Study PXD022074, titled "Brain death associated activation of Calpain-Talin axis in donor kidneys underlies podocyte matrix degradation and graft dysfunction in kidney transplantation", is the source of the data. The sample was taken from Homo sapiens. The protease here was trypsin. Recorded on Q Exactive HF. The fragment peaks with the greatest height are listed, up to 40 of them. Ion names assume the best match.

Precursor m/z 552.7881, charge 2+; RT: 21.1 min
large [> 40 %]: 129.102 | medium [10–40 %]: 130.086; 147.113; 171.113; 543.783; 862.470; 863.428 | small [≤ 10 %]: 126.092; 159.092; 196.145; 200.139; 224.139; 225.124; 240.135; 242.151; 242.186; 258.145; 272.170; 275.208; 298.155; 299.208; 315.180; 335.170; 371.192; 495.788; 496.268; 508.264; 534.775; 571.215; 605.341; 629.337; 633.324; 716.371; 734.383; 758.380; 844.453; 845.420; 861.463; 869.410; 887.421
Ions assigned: y1+ +K = 147.113 | y2+ +K = 275.208 | y5+ +GSW = 605.341 | y6+ +E = 734.383 | y7+ +E = 863.428 | y8++ +K = 496.268 | b2+ +[Acetyl]-AK = 242.151 | b3+ +E = 371.192 | y1-H2O+ = 129.102 | y1-NH3+ = 130.086 | y6-H2O+ = 716.371 | y7-H2O+ = 845.420 | b2-H2O+ = 224.139 | b2-NH3+ = 225.124 | parent-H2O++ = 543.783 | internal-KE-H2O = 240.135 | internal-KE = 258.145 | internal-WK = 315.180 | imm. W = 159.092
Candidate: [Acetyl]-AKEEGSWKK (confidence 0.85)
Calculated mass: 1103.5611 Da; Error: +0.5 ppm; Backbone bonds with an ion: 6 of 8; Source protein: Sodium/potassium-transporting ATPase subunit beta-1 (ATP1B1, P05026); Residues: 6-14; Organism: Homo sapiens; Precursor neutral mass: 1103.562 Da; Order not fixed by the main ion series: G5-W7